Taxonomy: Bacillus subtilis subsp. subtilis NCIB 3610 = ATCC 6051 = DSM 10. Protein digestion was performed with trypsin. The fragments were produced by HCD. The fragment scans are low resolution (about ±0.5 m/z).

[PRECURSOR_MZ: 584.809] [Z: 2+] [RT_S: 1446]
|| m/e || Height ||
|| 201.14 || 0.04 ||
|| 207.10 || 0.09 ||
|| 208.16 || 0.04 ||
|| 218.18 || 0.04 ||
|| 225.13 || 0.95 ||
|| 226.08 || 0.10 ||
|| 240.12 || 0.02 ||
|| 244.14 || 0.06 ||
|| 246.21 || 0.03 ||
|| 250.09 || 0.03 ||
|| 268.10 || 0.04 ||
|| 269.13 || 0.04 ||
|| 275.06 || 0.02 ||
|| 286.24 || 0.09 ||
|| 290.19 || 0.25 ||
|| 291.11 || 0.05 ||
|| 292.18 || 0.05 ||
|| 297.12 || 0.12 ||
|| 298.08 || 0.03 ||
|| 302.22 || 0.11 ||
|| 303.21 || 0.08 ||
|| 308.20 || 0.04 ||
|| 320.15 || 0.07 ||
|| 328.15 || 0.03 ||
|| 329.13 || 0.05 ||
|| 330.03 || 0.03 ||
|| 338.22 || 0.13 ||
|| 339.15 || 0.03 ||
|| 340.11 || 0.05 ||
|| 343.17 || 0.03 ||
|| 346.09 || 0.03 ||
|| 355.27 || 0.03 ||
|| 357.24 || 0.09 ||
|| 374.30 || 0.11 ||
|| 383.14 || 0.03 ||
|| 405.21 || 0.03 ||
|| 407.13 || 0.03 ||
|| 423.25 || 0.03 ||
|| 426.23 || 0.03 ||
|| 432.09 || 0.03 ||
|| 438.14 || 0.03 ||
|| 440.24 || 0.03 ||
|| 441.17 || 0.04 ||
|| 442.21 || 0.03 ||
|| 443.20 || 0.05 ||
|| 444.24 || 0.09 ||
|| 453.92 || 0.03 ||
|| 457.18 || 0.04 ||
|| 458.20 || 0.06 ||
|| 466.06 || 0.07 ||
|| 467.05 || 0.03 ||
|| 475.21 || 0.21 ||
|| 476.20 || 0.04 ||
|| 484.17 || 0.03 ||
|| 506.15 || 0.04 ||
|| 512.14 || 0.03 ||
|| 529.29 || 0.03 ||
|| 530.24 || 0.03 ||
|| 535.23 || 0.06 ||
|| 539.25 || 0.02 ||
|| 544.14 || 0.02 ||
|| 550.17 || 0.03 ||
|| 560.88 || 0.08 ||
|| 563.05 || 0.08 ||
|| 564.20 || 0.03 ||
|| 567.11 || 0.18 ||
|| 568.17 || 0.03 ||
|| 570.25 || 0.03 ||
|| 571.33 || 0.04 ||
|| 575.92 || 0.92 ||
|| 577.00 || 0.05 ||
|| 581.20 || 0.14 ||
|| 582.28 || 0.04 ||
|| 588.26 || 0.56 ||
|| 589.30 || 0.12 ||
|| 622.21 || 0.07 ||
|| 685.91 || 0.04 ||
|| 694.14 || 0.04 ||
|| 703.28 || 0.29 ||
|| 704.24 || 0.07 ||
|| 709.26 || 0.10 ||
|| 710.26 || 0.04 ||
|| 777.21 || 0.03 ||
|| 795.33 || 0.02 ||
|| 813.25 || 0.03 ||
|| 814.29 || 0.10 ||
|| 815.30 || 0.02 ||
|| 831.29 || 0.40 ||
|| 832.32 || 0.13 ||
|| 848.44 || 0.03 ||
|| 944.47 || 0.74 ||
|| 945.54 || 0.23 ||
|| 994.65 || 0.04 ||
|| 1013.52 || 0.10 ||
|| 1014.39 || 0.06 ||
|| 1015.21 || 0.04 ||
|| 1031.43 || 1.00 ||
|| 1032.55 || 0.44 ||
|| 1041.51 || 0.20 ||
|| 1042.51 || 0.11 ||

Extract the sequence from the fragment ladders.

Precursor m/z 584.809 at 2+ works out to 1167.603 Da neutral mass.

y ladder, read from the C-terminal end, beginning with water plus a proton (19.018):
y(n) 374.30: +355.28 = an open gap
y(n) 475.21: +100.91 = T
y(n) 588.26: +113.05 = L/I
y(n) 703.28: +115.02 = D
y(n) 831.29: +128.01 = K/Q
y(n) 944.47: +113.18 = L/I
y(n) 1031.43: +86.96 = S
Gap from the last y ion to MH+: 137.18 = H

b series (read from the N-terminus; start 1.007, a proton):
b2 225.13: +224.12 = a mass that would fit H + S
b3 338.22: +113.09 = L/I
b4 466.06: +127.84 = K/Q
b5 581.20: +115.14 = D
b7 795.33: +214.13 = a mass that would fit D + V, or L/I + T
From the end of the b ladder to the whole peptide (MH+, less water): 355.27 = an open gap

So far the sequence reads HSL(K/Q)DLT(355.28 Da), with masses in place of the unread parts. Leu and Ile weigh the same, so both are written L.

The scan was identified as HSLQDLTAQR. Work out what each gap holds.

- AQR: calculated 355.197, observed 355.28
Peptide mass: 1167.600 Da (calculated).

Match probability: 99%
Matched peaks: 1031.43 [y9], 225.13 [b2], 575.92 [parent-H2O²⁺], 944.47 [y8], 588.26 [y5], 1032.55 [y9 isotope], 831.29 [y7], 703.28 [y6], 945.54 [y8 isotope], 475.21 [y4], 581.20 [b5], 338.22 [b3], 832.32 [y7 isotope], 589.30 [y5 isotope], 374.30 [y3], 1013.52 [y9-H2O], 814.29 [y7-NH3], 357.24 [y3-NH3], 207.10 [b2-H2O], 466.06 [b4], 704.24 [y6 isotope], 320.15 [b3-H2O], 458.20 [y4-NH3], 476.20 [y4 isotope], 457.18 [y4-H2O], 582.28 [b5 isotope], 438.14 [a4], 570.25 [y5-H2O], 848.44 [b8-H2O], 467.05 [b4 isotope], 815.30 [y7-NH3 isotope], 795.33 [b7]